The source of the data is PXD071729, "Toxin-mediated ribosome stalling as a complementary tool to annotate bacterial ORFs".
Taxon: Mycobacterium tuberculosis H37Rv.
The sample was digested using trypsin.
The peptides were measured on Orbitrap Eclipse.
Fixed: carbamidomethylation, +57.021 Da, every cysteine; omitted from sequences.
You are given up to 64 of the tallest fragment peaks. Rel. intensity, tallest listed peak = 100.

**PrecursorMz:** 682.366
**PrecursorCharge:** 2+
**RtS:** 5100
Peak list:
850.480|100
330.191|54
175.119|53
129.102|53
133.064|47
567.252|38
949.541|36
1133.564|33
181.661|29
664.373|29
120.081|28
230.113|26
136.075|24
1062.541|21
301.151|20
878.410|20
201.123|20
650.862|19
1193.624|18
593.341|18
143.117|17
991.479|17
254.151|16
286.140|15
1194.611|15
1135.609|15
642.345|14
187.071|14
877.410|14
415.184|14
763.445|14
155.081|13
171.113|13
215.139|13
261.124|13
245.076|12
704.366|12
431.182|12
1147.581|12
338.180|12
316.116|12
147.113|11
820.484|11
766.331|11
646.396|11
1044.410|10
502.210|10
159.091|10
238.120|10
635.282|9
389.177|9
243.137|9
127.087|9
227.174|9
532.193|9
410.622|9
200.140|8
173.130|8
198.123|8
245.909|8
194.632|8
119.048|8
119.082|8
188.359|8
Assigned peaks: {"y1 +R": 175.119, "y5": 593.341, "y6 +A": 664.373, "y7 +V": 763.445, "y8 +S": 850.480, "y9 +V": 949.541, "y11 +DE": 1193.624, "b2 +VA": 171.113, "b3 +D": 286.140, "b4 +E": 415.184, "a2": 143.117, "internal ADE": 316.116, "imm. F": 120.081}
Candidate: VADEVSVAFTAVR
Probability: 0.99
Close rivals: -
Modified residues: none; Calculated mass: 1362.7143 Da; Share of listed intensity explained: 31%; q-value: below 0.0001; Protein match: Lipid/polyisoprenoid-binding YceI-like domain-containing protein (Rv1890c, O07742); Location: 187-199; Observed mass: 1362.717 Da; Order not shown by the fragments: V1-A2, F9-V12